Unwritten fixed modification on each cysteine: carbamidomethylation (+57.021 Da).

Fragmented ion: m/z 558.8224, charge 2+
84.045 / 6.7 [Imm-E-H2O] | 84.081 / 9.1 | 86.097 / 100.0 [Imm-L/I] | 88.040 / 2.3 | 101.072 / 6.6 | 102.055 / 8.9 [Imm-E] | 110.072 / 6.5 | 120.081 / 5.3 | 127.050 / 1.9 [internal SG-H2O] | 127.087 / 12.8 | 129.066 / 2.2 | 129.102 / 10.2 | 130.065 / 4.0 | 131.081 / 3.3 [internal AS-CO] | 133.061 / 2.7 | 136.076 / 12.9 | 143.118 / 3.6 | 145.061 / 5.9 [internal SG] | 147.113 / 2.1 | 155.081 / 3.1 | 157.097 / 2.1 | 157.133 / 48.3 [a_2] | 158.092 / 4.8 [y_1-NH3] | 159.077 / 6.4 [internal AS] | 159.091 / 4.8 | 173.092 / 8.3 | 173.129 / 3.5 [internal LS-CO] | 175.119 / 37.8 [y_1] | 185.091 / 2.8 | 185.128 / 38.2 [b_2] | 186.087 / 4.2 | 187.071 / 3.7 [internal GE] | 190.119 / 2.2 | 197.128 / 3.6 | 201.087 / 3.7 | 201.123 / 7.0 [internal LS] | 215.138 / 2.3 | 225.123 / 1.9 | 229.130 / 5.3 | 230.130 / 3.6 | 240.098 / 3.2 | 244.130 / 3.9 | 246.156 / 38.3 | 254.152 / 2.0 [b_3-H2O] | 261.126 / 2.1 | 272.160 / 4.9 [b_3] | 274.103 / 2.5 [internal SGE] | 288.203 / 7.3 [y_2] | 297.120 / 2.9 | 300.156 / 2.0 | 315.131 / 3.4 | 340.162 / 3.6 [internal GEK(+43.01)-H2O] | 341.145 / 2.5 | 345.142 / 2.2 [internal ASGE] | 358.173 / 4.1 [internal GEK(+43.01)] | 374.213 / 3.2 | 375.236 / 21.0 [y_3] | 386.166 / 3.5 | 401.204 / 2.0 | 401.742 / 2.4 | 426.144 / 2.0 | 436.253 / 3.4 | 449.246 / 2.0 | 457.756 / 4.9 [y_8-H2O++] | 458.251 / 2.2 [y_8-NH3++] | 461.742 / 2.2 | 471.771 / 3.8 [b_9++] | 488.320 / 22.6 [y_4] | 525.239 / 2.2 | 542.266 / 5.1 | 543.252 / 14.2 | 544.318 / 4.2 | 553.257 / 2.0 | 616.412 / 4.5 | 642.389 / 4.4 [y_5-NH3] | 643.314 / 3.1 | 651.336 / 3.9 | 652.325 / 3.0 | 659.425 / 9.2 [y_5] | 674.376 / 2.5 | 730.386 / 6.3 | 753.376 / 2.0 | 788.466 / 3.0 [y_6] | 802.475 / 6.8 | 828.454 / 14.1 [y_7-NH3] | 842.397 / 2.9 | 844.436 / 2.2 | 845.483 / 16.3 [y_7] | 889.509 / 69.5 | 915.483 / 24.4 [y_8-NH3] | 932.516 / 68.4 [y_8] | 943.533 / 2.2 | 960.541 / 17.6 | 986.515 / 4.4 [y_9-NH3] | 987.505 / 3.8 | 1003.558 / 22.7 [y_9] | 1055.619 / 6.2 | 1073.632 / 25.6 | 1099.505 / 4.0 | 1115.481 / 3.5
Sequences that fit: {"IASGEK(+43.01)LSIR": "90%"}
Mods: carbamylation on K6
Molecular formula: C47H85N15O16
Share of listed intensity explained: 56%
Cleavages seen: 9 of 9
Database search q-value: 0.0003
Protein: Biotin carboxylase (accC, P37798)
Observed mass: 1115.630 Da
Residues the ladder does not order: none

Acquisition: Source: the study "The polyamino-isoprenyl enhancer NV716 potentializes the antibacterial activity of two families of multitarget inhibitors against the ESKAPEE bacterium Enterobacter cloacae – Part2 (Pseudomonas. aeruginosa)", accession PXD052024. In terms of species, the sample is from Pseudomonas aeruginosa BWHPSA046. Conditions of this sample: strain: PAO1; material: total cell lysate; extract: streptavidin enrichment of desthiobiotin-clicked proteins. Digestion enzyme: trypsin. The peptides were measured on Q Exactive Plus. The peak lists were processed by MaxQuant, which moves fragments of known charge to their 1+ m/z.